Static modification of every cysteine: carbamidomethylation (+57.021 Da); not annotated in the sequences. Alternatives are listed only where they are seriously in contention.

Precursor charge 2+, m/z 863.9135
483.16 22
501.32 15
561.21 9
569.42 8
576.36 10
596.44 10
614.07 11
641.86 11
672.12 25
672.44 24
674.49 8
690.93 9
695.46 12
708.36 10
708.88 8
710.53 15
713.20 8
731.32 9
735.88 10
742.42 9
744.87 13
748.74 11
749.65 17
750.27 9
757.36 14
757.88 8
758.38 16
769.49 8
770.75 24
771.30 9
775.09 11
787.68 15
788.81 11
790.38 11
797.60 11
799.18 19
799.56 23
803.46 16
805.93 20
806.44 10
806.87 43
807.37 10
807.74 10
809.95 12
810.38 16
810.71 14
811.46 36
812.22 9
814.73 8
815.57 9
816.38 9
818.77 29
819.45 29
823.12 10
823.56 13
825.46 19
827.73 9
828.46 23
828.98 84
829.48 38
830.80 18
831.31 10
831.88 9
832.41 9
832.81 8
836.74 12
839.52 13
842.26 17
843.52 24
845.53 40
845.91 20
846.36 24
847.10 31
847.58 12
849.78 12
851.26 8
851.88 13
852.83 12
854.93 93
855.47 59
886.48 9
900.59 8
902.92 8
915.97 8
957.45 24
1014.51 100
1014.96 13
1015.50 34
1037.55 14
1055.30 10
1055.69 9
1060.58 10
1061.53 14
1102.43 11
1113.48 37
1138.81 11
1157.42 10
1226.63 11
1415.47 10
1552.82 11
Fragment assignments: b5-H2O (483.16); b5 (501.32); y11²⁺ or b6 (614.07); y5 (672.44); b7-H2O (695.46); b7 (713.20); y13²⁺ or a8 (742.42); y6-H2O (769.49); b9-NH3 (810.38); parent-H2O²⁺ (854.93); y7 (900.59); y8 (957.45); y9 (1014.51); b11-H2O (1037.55); b11 (1055.69); y10 (1113.48); y11 (1226.63); b15 (1552.82)
Proposed sequence: EGGQELVGGLDCTVHR (confidence 99%)
Matched intensity: 25% | Bonds covered: 7 of 15 | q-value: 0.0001 | Organism: Arabidopsis thaliana | Observed mass: 1725.812 Da | Order taken from the database: E1-E5, L10-D11, C12-H15

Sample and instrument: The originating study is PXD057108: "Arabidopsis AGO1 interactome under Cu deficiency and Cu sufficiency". Source organism: Arabidopsis thaliana. Sample details: strain: Col-0; material: seedlings; time: 12 days growth; extract: Strep-Tactin affinity purification of TST-AGO1 complexes. Digestion: trypsin. Instrument = Orbitrap Fusion; fragmentation = CID. Low-resolution MS/MS; allow 0.5 m/z on fragment masses.